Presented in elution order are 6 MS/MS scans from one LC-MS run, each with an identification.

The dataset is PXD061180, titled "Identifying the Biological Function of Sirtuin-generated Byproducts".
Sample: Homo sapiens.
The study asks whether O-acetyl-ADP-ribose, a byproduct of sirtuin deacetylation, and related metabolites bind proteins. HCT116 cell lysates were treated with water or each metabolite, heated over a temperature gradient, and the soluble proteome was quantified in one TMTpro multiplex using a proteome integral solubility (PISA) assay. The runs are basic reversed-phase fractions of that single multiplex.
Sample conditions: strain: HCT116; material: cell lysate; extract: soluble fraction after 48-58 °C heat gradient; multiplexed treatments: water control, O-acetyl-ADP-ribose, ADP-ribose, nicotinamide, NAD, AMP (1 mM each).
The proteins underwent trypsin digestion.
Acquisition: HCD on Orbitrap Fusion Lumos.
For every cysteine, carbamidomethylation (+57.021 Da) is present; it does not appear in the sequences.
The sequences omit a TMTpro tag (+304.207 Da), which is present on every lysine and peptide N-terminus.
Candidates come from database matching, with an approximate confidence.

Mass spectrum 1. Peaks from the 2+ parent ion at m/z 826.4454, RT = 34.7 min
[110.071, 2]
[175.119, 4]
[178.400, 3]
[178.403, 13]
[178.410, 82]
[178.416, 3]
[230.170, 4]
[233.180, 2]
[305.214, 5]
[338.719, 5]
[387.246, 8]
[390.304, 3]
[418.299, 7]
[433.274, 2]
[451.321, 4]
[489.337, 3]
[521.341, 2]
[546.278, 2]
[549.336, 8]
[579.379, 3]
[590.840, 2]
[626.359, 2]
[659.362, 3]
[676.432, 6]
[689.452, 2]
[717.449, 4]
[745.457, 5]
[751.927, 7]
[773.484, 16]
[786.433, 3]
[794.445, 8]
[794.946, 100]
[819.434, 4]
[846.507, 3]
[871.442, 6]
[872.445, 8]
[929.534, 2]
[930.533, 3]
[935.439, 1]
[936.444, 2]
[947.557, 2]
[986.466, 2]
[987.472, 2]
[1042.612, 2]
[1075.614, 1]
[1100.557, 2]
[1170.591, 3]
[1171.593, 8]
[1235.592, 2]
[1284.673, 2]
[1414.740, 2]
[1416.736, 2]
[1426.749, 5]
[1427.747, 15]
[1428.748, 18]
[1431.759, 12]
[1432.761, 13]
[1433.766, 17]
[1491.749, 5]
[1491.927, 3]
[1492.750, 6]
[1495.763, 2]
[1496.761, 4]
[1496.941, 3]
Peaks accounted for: 175.119 y1 | 546.278 y4 | 659.362 y5 | 935.439 y7 | 418.299 b1 | 489.337 b2 | 717.449 b4 | 871.442 y7-CH4SO | 986.466 y8-CH4SO | 1170.591 y10-CH4SO | 1042.612 b7-CH4SO | 390.304 a1 | 689.452 a4 | 794.445 precursor-CH4SO^2+ | 110.071 Imm-H | 305.214 whole tag | 987.472 y8-CH4SO 13C
Interpretation: LALDM[+15.9949]EIHAYR
Estimated probability: 90%
Molecular formula: C67[13C]7H119N17[15N]2O21S
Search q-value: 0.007
Further peaks fit a co-eluting peptide: PFPVTTQGSQQTQPPQK [z=3] - 451.321 y1 | 549.336 b2 | 579.379 y2 | 676.432 y3 | 745.457 b4 | 773.484 y4 | 846.507 b5 | 947.557 b6 | 1075.614 b7

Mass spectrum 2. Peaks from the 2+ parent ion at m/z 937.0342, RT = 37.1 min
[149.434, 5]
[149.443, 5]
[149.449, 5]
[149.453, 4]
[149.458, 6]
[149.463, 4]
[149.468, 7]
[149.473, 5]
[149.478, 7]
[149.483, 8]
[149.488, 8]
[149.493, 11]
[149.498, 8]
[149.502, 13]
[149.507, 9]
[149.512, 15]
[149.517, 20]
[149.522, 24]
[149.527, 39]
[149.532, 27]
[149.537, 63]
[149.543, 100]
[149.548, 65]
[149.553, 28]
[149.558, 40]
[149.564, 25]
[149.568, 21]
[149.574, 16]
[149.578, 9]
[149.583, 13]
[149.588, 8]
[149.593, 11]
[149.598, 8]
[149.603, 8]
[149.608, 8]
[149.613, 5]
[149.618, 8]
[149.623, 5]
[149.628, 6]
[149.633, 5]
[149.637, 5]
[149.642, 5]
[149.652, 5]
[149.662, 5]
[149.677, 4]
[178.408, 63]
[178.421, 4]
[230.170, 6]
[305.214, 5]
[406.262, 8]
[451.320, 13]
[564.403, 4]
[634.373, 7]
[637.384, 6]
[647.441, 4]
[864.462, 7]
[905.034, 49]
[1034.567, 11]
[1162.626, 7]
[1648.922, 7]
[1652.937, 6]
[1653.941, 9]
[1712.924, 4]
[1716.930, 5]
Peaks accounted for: 451.320 y1 | 564.403 y2 | 406.262 b1 | 634.373 b3 | 864.462 b5 | 1034.567 b7 | 1162.626 b8 | 647.441 y3-CH4SO | 905.034 precursor-CH4SO^2+ | 305.214 whole tag
Interpretation: TVETEAVQM[+15.9949]LK
Estimated probability: 90%
Molecular formula: C69[13C]14H143N15[15N]4O26S
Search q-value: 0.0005

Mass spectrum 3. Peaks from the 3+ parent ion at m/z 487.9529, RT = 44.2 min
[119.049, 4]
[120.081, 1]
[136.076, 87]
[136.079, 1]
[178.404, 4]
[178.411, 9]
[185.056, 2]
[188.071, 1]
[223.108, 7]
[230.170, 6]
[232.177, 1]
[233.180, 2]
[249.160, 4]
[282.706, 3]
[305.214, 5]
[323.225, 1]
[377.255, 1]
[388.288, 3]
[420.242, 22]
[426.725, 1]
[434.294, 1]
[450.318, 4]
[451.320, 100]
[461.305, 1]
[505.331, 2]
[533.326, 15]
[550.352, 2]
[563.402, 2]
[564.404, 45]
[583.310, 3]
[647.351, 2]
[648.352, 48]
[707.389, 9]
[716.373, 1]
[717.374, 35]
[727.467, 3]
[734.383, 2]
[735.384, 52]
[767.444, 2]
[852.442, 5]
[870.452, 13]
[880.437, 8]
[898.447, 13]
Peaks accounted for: 451.320 y1 | 564.404 y2 | 282.706 y2^2+ | 727.467 y3 | 420.242 b1 | 533.326 b2 | 648.352 b3 | 735.384 b4 | 898.447 b5 | 434.294 y1-NH3 | 717.374 b4-H2O | 880.437 b5-H2O | 505.331 a2 | 707.389 a4 | 870.452 a5 | 136.076 Imm-Y | 305.214 whole tag
Interpretation: DLDSYLK
Estimated probability: 99%
Molecular formula: C54[13C]14H110N10[15N]4O20
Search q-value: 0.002

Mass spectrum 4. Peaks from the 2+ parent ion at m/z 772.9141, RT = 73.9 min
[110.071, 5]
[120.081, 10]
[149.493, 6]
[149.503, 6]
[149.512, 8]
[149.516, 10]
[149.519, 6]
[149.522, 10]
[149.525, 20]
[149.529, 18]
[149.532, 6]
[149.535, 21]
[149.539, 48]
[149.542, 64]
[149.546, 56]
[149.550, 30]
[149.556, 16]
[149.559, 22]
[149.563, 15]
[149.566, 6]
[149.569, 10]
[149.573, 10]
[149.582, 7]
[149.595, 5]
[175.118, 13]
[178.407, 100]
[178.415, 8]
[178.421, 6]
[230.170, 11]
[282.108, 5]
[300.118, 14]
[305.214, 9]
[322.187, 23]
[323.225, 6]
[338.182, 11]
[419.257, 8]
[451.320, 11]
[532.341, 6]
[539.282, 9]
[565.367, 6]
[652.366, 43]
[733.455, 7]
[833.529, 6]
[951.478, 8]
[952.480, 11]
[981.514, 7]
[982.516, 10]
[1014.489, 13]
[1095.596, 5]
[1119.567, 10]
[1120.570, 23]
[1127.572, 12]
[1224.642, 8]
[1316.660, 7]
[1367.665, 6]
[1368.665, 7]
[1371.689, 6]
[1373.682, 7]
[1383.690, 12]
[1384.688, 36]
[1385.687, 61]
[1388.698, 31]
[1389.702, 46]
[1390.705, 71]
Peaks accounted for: 175.118 y1 | 322.187 y2 | 419.257 b1 | 532.341 b2 | 981.514 b7 | 120.081 Imm-F | 305.214 whole tag
Interpretation: NLGFGMGIEFR
Estimated probability: 90%
Molecular formula: C64[13C]7H110N16[15N]2O18S
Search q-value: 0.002

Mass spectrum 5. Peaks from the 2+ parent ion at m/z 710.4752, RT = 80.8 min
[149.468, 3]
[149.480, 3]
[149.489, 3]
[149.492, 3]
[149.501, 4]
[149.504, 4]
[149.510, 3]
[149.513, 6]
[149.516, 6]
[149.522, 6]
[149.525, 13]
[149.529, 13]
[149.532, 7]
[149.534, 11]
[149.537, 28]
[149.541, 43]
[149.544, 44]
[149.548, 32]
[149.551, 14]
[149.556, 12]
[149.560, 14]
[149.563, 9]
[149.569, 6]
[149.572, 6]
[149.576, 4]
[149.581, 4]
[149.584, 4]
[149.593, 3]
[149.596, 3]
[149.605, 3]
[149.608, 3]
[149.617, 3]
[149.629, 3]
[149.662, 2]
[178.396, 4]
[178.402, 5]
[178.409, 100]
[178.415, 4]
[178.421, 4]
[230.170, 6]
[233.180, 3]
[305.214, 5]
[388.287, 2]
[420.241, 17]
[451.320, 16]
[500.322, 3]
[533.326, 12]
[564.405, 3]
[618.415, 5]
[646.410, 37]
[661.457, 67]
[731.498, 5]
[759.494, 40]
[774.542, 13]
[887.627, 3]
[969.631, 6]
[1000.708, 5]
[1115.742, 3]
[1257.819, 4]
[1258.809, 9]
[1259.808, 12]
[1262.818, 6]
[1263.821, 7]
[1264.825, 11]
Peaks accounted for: 451.320 y1 | 564.405 y2 | 661.457 y3 | 774.542 y4 | 887.627 y5 | 1000.708 y6 | 420.241 b1 | 533.326 b2 | 646.410 b3 | 759.494 b4 | 969.631 b6 | 618.415 a3 | 731.498 a4 | 305.214 whole tag
Interpretation: DLLLPIK
Estimated probability: 99%
Molecular formula: C55[13C]14H120N10[15N]4O16
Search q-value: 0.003

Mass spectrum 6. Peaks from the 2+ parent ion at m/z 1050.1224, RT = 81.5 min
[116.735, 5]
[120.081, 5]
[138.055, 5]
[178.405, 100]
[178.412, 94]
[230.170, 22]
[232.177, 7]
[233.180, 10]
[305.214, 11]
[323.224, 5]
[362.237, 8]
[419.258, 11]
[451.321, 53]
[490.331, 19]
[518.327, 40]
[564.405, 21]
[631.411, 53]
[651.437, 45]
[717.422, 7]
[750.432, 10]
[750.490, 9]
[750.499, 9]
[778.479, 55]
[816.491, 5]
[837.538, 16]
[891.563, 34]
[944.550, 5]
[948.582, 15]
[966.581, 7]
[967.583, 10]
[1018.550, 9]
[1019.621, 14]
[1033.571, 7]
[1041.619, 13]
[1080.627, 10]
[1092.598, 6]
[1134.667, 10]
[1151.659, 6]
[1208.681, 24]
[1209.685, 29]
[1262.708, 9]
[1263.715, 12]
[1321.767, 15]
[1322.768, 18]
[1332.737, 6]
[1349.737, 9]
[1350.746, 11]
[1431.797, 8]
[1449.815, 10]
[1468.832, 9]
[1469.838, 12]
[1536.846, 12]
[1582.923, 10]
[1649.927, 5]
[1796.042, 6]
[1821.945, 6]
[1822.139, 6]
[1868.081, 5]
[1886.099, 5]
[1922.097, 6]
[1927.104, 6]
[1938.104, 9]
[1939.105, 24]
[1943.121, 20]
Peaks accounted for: 451.321 y1 | 564.405 y2 | 651.437 y3 | 750.499 y4 | 837.538 y5 | 966.581 y6 | 1080.627 y7 | 1151.659 y8 | 1208.681 y9 | 1321.767 y10 | 1468.832 y11 | 362.237 b1 | 419.258 b2 | 518.327 b3 | 631.411 b4 | 778.479 b5 | 891.563 b6 | 948.582 b7 | 1019.621 b8 | 1262.708 b10 | 1349.737 b11 | 490.331 a3 | 1041.619 precursor-NH3^2+ | 120.081 Imm-F | 305.214 whole tag | 1209.685 y9 13C | 1263.715 b10 13C | 1322.768 y10 13C | 1350.746 b11 13C | 1469.838 y11 13C
Interpretation: GGVLFIGANESVSLK
Estimated probability: 99%
Molecular formula: C83[13C]14H161N19[15N]4O27
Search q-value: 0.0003